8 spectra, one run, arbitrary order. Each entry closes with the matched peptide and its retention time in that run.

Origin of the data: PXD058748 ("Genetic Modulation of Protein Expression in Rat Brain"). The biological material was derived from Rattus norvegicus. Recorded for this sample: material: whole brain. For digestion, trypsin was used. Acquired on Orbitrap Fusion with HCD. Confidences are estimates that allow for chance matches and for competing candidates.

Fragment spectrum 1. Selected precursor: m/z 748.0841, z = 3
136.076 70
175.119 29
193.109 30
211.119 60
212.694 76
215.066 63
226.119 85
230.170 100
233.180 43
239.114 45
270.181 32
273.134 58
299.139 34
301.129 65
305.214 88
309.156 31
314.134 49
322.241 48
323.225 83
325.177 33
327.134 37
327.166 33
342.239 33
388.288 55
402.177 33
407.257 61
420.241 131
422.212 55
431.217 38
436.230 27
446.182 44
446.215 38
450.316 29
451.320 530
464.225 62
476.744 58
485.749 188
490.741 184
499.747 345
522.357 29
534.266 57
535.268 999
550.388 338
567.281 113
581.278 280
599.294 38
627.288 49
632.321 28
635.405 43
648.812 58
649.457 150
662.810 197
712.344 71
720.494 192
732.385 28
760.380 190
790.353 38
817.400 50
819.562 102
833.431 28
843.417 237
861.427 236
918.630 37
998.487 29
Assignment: [TMTpro]-DDPQTHYYVVAVVK[TMTpro] - confident, 99%
Labelled peaks: imm Y at 136.076 | int. TH-CO at 211.119 | int. PQ at 226.119 | int. TH at 239.114 | int. VVA at 270.181 | int. HY-CO at 273.134 | int. YY-CO at 299.139 | int. HY at 301.129 | whole tag at 305.214 | int. PQT-H2O at 309.156 | int. YY at 327.134 | int. PQT at 327.166 | int. THY at 402.177 | b1 at 420.241 | y1 at 451.320 | int. PQTH at 464.225 | b6-H2O 2+ at 490.741 | b6 2+ at 499.747 | b2 at 535.268 | y2 at 550.388 | b7 2+ at 581.278 | int. PQTHY at 627.288 | b3 at 632.321 | y3 at 649.457 | b8 2+ at 662.810 | b9 2+ at 712.344 | y4 at 720.494 | a4 at 732.385 | b4 at 760.380 | int. PQTHYY at 790.353 | y5 at 819.562 | a5 at 833.431 | b5-H2O at 843.417 | b5 at 861.427 | y6 at 918.630 | b6 at 998.487
Eluted at 50.5 min

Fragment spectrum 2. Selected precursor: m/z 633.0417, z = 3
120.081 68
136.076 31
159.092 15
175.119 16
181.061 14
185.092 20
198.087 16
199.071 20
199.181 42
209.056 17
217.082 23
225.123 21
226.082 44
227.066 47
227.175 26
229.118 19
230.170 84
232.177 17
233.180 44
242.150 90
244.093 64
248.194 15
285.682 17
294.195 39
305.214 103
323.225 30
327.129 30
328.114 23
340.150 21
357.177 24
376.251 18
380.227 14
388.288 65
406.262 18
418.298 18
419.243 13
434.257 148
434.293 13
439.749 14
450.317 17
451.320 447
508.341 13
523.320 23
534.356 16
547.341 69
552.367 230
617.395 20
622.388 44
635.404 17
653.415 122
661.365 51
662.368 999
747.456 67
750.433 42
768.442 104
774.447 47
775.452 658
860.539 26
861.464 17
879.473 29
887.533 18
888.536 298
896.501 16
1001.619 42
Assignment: [TMTpro]-ELDILLQDTTK[TMTpro] - confident, 99%
Labelled peaks: int. DT-H2O at 199.071 | int. IL-CO at 199.181 | int. DT at 217.082 | int. IL at 227.175 | int. LD at 229.118 | int. LQ at 242.150 | int. QD at 244.093 | whole tag at 305.214 | int. LQD at 357.177 | a1 at 406.262 | b1 at 434.257 | y1-NH3 at 434.293 | y5-H2O 2+ at 439.749 | y1 at 451.320 | y2-H2O at 534.356 | b2 at 547.341 | y2 at 552.367 | y3-H2O at 635.404 | y3 at 653.415 | b3 at 662.368 | a4 at 747.456 | y4-H2O at 750.433 | y4 at 768.442 | b4 at 775.452 | a5 at 860.539 | y5-NH3 at 879.473 | b5 at 888.536 | y5 at 896.501 | b6 at 1001.619
Eluted at 80.1 min

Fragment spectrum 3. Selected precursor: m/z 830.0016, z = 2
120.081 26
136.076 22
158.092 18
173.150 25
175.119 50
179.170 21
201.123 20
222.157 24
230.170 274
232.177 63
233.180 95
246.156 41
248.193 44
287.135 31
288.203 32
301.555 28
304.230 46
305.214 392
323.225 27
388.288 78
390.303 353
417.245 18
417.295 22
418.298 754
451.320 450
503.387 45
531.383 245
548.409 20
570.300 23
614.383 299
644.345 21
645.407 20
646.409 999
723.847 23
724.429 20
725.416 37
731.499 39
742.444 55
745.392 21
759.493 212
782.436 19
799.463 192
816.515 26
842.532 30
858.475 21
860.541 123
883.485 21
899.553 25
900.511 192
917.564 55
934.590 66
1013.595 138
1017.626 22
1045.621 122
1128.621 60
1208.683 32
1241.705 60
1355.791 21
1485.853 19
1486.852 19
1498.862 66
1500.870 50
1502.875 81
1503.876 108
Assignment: [TMTpro]-LLDITGQYK[TMTpro] - confident, 99%
Labelled peaks: imm Y at 136.076 | int. TGQ at 287.135 | whole tag at 305.214 | a1 at 390.303 | b1 at 418.298 | y1 at 451.320 | a2 at 503.387 | b2 at 531.383 | y2 at 614.383 | b3 at 646.409 | y3-H2O at 724.429 | y3-NH3 at 725.416 | a4 at 731.499 | y3 at 742.444 | b4 at 759.493 | y4-NH3 at 782.436 | y4 at 799.463 | b5-H2O at 842.532 | b5 at 860.541 | y5-NH3 at 883.485 | b6-H2O at 899.553 | y5 at 900.511 | b6 at 917.564 | y6 at 1013.595 | a7 at 1017.626 | b7 at 1045.621 | y7 at 1128.621 | b8 at 1208.683 | y8 at 1241.705
Eluted at 66.2 min

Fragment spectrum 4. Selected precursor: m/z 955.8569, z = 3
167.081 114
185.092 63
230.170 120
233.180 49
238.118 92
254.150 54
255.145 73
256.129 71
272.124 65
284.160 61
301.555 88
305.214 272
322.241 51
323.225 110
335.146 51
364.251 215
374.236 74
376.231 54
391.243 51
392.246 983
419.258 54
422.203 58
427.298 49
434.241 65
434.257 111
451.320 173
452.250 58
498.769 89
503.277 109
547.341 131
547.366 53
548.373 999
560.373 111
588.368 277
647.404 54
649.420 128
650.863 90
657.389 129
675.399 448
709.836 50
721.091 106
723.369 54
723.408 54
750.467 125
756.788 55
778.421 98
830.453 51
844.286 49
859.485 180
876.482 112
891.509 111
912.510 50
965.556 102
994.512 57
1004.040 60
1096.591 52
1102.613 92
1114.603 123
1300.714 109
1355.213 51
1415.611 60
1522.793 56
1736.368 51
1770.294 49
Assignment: [TMTpro]-SPVSPSPSAPVGPTPTHSQTTPK[TMTpro] - confident, 99%
Labelled peaks: int. SP-H2O at 167.081 | int. SP at 185.092 | int. PSA-H2O at 238.118 | int. PVG at 254.150 | int. PSA at 256.129 | int. SPS at 272.124 | int. PVS at 284.160 | whole tag at 305.214 | a1 at 364.251 | b1 at 392.246 | y1 at 451.320 | int. PSAPV at 452.250 | y2 at 548.373 | a3 at 560.373 | b3 at 588.368 | a4 at 647.404 | y3 at 649.420 | y9 2+ at 650.863 | b4-H2O at 657.389 | b4 at 675.399 | y4 at 750.467 | y12 2+ at 778.421 | b6 at 859.485 | y14 2+ at 876.482 | y6 at 965.556 | b18 2+ at 994.512 | y17 2+ at 1004.040 | b9-H2O at 1096.591 | y7 at 1102.613 | b9 at 1114.603 | y9 at 1300.714
Eluted at 33.8 min

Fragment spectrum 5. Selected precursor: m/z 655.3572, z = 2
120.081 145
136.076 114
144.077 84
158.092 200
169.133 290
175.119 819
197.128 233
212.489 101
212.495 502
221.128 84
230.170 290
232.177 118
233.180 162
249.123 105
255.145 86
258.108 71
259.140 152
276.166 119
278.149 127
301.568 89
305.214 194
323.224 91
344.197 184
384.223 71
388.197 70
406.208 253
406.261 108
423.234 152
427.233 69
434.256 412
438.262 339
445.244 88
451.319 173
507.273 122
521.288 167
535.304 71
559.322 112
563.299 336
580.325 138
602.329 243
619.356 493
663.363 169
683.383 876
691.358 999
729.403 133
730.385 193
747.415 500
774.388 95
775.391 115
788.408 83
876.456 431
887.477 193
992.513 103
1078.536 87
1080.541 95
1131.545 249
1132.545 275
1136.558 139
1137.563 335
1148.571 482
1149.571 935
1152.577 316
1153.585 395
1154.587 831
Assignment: [TMTpro]-EEQPVFTR - confident, 99%
Labelled peaks: imm F at 120.081 | y1-NH3 at 158.092 | y1 at 175.119 | y2-NH3 at 259.140 | y2 at 276.166 | whole tag at 305.214 | int. PVF at 344.197 | y3-NH3 at 406.208 | a1 at 406.261 | y3 at 423.234 | b1 at 434.256 | int. PVFT at 445.244 | a2 at 535.304 | b2 at 563.299 | y5-NH3 at 602.329 | y5 at 619.356 | a3 at 663.363 | b3 at 691.358 | y6-H2O at 729.403 | y6-NH3 at 730.385 | y6 at 747.415 | b4 at 788.408 | y7 at 876.456 | b5 at 887.477
Eluted at 22.0 min

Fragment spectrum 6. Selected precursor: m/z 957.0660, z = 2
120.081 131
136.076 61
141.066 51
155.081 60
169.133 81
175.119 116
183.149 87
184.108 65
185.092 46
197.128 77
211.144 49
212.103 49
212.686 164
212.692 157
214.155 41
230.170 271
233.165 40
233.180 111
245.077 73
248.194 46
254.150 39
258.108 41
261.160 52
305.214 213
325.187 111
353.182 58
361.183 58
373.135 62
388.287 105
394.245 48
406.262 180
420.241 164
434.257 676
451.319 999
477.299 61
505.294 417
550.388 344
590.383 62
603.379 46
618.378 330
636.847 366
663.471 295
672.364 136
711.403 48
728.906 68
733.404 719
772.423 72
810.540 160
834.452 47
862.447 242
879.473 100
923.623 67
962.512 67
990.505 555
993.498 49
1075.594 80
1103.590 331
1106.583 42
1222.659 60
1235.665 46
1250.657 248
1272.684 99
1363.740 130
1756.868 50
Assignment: [TMTpro]-EALDEQLFLVK[TMTpro] - confident, 99%
Labelled peaks: imm F at 120.081 | int. LF-CO at 233.165 | int. DE at 245.077 | int. EQ at 258.108 | int. LF at 261.160 | whole tag at 305.214 | int. DEQ at 373.135 | a1 at 406.262 | b1 at 434.257 | y1 at 451.319 | a2 at 477.299 | b2 at 505.294 | y2 at 550.388 | a3 at 590.383 | b3 at 618.378 | y3 at 663.471 | b4 at 733.404 | y4 at 810.540 | a5 at 834.452 | b5 at 862.447 | y5 at 923.623 | a6 at 962.512 | b6 at 990.505 | a7 at 1075.594 | b7 at 1103.590 | a8 at 1222.659 | b8 at 1250.657 | b9 at 1363.740
Eluted at 78.0 min

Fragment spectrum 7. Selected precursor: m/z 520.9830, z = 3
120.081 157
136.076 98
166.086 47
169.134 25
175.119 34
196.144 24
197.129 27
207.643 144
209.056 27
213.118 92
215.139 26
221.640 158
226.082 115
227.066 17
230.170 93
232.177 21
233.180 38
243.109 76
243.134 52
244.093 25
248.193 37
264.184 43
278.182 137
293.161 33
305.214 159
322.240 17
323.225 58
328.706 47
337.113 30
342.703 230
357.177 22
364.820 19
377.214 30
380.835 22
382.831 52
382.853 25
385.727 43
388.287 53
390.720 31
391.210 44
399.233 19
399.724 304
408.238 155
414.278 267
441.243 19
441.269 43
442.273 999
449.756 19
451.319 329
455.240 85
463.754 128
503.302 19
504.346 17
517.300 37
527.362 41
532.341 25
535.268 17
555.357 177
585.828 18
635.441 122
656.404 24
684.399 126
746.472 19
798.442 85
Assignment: [TMTpro]-HLENQIAK[TMTpro] - fairly confident, 95%
Labelled peaks: int. LE-CO at 215.139 | b1 2+ at 221.640 | int. EN-H2O at 226.082 | int. NQ at 243.109 | int. LE at 243.134 | int. EN at 244.093 | b2 2+ at 278.182 | whole tag at 305.214 | b3 2+ at 342.703 | int. LEN at 357.177 | b4-H2O 2+ at 390.720 | b4-NH3 2+ at 391.210 | b4 2+ at 399.724 | a1 at 414.278 | b1 at 442.273 | y1 at 451.319 | b5-NH3 2+ at 455.240 | b5 2+ at 463.754 | y2-H2O at 504.346 | a2 at 527.362 | b2 at 555.357 | y3 at 635.441 | a3 at 656.404 | b3 at 684.399 | y4-NH3 at 746.472 | b4 at 798.442
Eluted at 22.0 min

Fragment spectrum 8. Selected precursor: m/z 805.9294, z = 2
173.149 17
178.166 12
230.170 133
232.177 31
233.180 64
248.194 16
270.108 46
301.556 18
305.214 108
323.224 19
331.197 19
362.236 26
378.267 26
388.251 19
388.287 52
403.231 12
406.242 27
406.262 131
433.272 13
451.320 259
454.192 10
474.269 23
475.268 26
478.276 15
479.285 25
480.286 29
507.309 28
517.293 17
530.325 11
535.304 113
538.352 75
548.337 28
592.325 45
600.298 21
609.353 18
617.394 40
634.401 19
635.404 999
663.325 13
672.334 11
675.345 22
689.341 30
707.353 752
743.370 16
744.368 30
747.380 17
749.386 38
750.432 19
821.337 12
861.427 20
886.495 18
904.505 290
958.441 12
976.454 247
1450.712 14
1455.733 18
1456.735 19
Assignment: [TMTpro]-TEGDPGDPSK[TMTpro] - confident, 99%
Labelled peaks: int. GDP at 270.108 | whole tag at 305.214 | a1 at 378.267 | b1 at 406.262 | y1 at 451.320 | int. PGDPS at 454.192 | a2 at 507.309 | b2-H2O at 517.293 | b2 at 535.304 | y2 at 538.352 | b3 at 592.325 | y3-H2O at 617.394 | y3 at 635.404 | b4-H2O at 689.341 | b4 at 707.353 | y4 at 750.432 | b6 at 861.427 | y6-H2O at 886.495 | y6 at 904.505 | b7-H2O at 958.441 | b7 at 976.454
Eluted at 13.9 min